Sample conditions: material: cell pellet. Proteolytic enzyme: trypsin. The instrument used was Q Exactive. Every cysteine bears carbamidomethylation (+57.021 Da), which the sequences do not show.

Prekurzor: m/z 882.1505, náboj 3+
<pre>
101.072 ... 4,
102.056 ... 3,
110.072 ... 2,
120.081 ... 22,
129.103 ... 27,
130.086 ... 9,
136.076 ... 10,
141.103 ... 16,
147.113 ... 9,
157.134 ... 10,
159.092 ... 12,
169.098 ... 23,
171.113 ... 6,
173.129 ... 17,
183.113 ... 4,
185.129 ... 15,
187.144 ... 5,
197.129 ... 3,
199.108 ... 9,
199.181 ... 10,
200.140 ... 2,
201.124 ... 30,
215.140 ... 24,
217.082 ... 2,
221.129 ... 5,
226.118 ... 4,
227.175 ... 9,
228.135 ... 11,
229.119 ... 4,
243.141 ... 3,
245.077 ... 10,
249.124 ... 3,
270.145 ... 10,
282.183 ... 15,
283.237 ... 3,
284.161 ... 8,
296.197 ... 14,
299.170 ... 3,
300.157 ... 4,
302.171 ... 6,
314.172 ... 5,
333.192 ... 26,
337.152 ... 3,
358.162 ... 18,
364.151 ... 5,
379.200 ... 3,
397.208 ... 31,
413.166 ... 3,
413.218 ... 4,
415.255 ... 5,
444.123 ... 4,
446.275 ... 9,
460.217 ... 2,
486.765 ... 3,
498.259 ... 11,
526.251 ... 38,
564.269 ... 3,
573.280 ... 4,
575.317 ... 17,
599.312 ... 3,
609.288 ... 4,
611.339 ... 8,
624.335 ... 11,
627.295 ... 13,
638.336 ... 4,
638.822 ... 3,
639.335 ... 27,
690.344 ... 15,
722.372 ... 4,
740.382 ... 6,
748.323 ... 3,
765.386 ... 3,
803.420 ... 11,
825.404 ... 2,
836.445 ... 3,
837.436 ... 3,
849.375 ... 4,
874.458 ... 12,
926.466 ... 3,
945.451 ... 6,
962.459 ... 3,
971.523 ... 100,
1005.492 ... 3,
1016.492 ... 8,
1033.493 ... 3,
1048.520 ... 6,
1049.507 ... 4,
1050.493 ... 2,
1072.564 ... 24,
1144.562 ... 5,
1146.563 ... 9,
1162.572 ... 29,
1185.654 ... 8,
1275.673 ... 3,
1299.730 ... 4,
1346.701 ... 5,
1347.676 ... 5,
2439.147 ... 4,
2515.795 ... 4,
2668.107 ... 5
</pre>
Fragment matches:
| m/z | ion |
|---|---|
| 102.056 | Imm-E |
| 120.081 | Imm-F |
| 129.103 | y1-H2O |
| 130.086 | y1-NH3 |
| 141.103 | internal PA-CO |
| 147.113 | y1 |
| 157.134 | internal IA-CO |
| 159.092 | Imm-W |
| 169.098 | internal PA |
| 171.113 | internal TP-CO |
| 173.129 | a2 |
| 183.113 | b2-H2O |
| 185.129 | internal IA |
| 187.144 | internal IT-CO |
| 197.129 | internal IT-H2O |
| 199.108 | internal TP |
| 199.181 | internal LI-CO |
| 200.140 | internal NI-CO |
| 201.124 | b2 |
| 215.140 | internal IT |
| 217.082 | internal DE-CO |
| 221.129 | internal TF-CO |
| 227.175 | internal LI |
| 228.135 | internal NI |
| 229.119 | internal LD |
| 245.077 | internal DE |
| 249.124 | internal TF |
| 270.145 | internal TPA |
| 282.183 | internal PAL |
| 284.161 | internal SIT-H2O |
| 296.197 | b3-H2O |
| 299.170 | internal NIA |
| 300.157 | internal ALD |
| 302.171 | internal SIT |
| 333.192 | y2 |
| 358.162 | internal LDE |
| 364.151 | internal TFD |
| 397.208 | internal PALD |
| 415.255 | b4 |
| 446.275 | y3 |
| 526.251 | internal PALDE |
| 573.280 | b10-NH3^2 |
| 575.317 | y4 |
| 638.336 | b11^2 |
| 639.335 | internal PALDEI |
| 690.344 | y5 |
| 803.420 | y6 |
| 874.458 | y7 |
| 971.523 | y8 |
| 1048.520 | b9 |
| 1072.564 | y9 |
| 1144.562 | b10-H2O |
| 1162.572 | b10 |
| 1185.654 | y10 |
| 1275.673 | b11 |
| 1346.701 | b12 |
Putative peptide: LSITFDENKNIALITPALDEIWK, 0.99
Mods: none | Formula: C122H194N28O37 | Error: +5.2 ppm | Explained intensity: 79% | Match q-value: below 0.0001 | Protein: 5'-Nucleotidase C-terminal domain-containing protein (HMPREF9195_01411, A0AA87NRB0) | Measured neutral mass: 2643.430 Da